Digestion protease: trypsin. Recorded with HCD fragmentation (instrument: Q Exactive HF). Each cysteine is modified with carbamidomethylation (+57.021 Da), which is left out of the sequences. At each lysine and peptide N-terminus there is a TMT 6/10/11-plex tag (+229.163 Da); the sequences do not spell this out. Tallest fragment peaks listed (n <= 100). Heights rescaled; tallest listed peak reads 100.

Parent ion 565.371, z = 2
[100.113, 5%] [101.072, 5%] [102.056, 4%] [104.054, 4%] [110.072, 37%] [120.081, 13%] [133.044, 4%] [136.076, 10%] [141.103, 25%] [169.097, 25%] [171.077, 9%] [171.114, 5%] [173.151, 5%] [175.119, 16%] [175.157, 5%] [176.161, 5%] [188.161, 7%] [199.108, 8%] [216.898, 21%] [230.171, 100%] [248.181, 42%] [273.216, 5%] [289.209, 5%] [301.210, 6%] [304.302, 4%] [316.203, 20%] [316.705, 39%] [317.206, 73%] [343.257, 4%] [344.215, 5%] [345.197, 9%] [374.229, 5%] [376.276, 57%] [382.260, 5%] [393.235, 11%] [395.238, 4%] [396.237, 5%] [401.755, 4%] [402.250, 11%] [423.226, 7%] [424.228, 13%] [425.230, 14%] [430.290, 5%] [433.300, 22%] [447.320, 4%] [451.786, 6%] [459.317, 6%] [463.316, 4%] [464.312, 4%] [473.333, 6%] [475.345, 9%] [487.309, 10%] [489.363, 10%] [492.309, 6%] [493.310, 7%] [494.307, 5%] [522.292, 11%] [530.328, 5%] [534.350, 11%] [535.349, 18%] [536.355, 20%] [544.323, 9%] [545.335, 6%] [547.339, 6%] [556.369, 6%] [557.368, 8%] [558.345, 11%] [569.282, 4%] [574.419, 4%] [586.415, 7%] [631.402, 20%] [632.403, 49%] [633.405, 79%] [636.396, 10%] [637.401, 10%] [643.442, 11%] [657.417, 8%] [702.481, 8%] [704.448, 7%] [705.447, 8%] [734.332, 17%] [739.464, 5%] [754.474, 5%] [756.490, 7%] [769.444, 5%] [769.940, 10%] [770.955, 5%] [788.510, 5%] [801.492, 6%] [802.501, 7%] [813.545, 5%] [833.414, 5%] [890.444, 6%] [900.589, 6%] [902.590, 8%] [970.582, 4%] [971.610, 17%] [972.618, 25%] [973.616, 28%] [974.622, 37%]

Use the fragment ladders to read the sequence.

Converting the precursor at m/z 565.371 (2+) to neutral mass gives 1128.727 Da.

In the y series, reading runs from the C-terminus and begins at water plus a proton (19.018):
y1 376.276: +357.258 = K(+229.16)
y2 489.363: +113.087 = L/I
y3 586.415: +97.052 = P
y4 643.442: +57.027 = G
y6 813.545: +170.103 = a gap, perhaps A + V, or G + L/I
Last y ion to whole peptide (MH+): 316.19 = S with the terminal +229.16

We read the b series from the N-terminus, starting from a proton (1.007):
b1 317.206: +316.199 = S with the terminal +229.16
b2 374.229: +57.023 = G
b3 487.309: +113.080 = L/I
b4 544.323: +57.014 = G
b6 754.474: +210.151 = a gap, perhaps L/I + P
Spacing between the final b ion and MH+ minus water: 357.25 = K(+229.16)

Record: peptide SGLGPIK, matched; mass 1128.727 Da, calculated. Telling L from I takes more than these masses.

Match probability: 0.99
Fragment assignments: 230.171 is cleaved tag; 289.209 is a1; 317.206 is b1; 374.229 is b2; 376.276 is y1; 459.317 is a3; 487.309 is b3; 489.363 is y2; 544.323 is b4; 556.369 is precursor-18^2+; 586.415 is y3; 643.442 is y4; 754.474 is b6; 813.545 is y6